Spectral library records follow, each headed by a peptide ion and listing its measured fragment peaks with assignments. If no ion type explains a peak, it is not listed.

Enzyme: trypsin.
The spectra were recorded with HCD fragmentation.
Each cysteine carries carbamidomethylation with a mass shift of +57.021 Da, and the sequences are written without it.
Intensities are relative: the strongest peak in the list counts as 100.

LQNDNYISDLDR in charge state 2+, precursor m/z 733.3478
175.119 45 y1
214.154 14 a2
225.124 18 b2-NH3
242.150 46 b2
273.120 9 y2-NH3
403.231 16 y3
605.290 75 y5
718.373 50 y6
881.448 19 y7
995.489 35 y8
1207.515 13 y10-NH3
1224.556 100 y10
Posterior probability: 99%

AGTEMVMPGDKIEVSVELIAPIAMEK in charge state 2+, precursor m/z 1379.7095
147.112 4 y1
212.103 3 b3-H2O
231.098 3 int(TE)
276.157 4 y2
282.181 18 int(IAP)
341.145 6 b4-H2O
398.203 20 int(PGDK)
407.195 9 y3
419.161 4 int(GTEM)
472.186 9 b5-H2O
478.235 23 y4
490.201 16 b5
491.196 4 int(EMVM)
542.263 5 int(PIAME)
571.256 17 b6-H2O
589.265 19 b6
688.368 100 y6
702.301 9 b7-H2O
720.303 17 b7
759.406 57 y7
872.499 7 y8
985.565 5 y9
1020.068 8 y19 2+
1020.568 15 y19 2+ iso1
1085.569 6 y20 2+
1114.613 8 y10
1167.614 6 b23-H2O 2+
1230.585 13 b12
1300.719 18 y12
1359.612 6 b13
1399.797 6 y13
1458.685 8 b14
1528.835 7 y14
1886.922 6 b18
2000.038 7 b19
2039.108 46 y19
2071.038 8 b20
Posterior probability: 99%

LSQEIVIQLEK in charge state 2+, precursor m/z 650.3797
147.113 17 y1
173.128 20 a2
185.165 5 int(IV-CO)
201.124 9 b2
213.160 10 int(IV)
216.098 27 int(SQ)
230.114 6 int(QE-CO)
242.150 20 int(IQ)
243.134 10 int(EI)
258.109 25 int(QE)
258.145 7 y2-H2O
276.155 22 y2
311.172 21 b3-H2O
341.218 11 int(VIQ)
345.141 30 int(SQE)
355.234 7 int(IQL)
371.192 23 int(QEI)
389.239 40 y3
441.200 8 b4-NH3
454.303 18 int(IVIQ)
458.224 36 b4
499.290 16 y4-H2O
500.277 24 y4-NH3
517.295 44 y4
541.315 32 y9-H2O 2+
541.820 38 y9-H2O 2+ iso1
553.298 6 b5-H2O
630.382 83 y5
729.449 100 y6
842.538 64 y7
971.574 64 y8
1082.618 6 y9-NH3
1083.626 7 y9-NH3 iso1
1099.644 17 y9
1186.660 21 y10
Posterior probability: 99%

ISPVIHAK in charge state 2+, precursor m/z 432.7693
147.113 35 y1
157.097 4 int(SP-CO)
169.134 34 int(PV-CO)
173.129 52 a2
183.113 4 b2-H2O
185.092 4 int(SP)
197.128 23 int(PV)
200.141 4 y2-H2O
201.124 29 b2
209.103 20 int(HA)
218.150 21 y2
251.149 8 int(IH)
310.211 5 int(PVI)
332.711 100 y6 2+
350.219 6 int(VIH)
355.207 36 y3
376.226 5 y7 2+
447.272 17 int(PVIH)
468.294 55 y4
518.309 18 int(PVIHA)
567.360 46 y5
664.413 90 y6
751.451 30 y7
Posterior probability: 99%

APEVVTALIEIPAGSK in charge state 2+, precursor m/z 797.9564
141.102 18 a2
147.113 5 y1
169.097 26 b2
183.113 2 int(VT-H2O)
199.108 4 int(PE-CO)
199.180 2 int(LI-CO)
201.123 2 int(VT)
226.119 2 int(PAG)
227.102 26 int(PE)
227.175 2 int(LI)
229.118 7 int(EV)
234.145 5 y2
243.134 5 int(IE)
270.145 2 a3
280.129 4 b3-H2O
286.176 2 int(TAL)
291.166 8 y3
298.140 41 b3
313.151 4 int(PAGS)
326.171 30 int(PEV)
362.205 2 y4
369.213 18 a4
397.207 34 b4
399.262 2 int(TALI)
425.239 13 int(PEVV)
427.256 4 int(ALIE)
441.248 7 y5-H2O
459.256 100 y5
468.282 14 a5
496.276 12 b5
572.340 18 y6
579.315 6 b6-H2O
597.321 7 b6
650.352 5 b7-H2O
668.363 5 b7
683.379 4 y7-H2O
701.384 21 y7
762.432 9 y15 2+
781.447 5 b8
814.465 24 y8
927.547 18 y9
998.588 19 y10
1099.636 40 y11
1198.706 24 y12
1297.774 6 y13
1426.827 4 y14
Posterior probability: 99%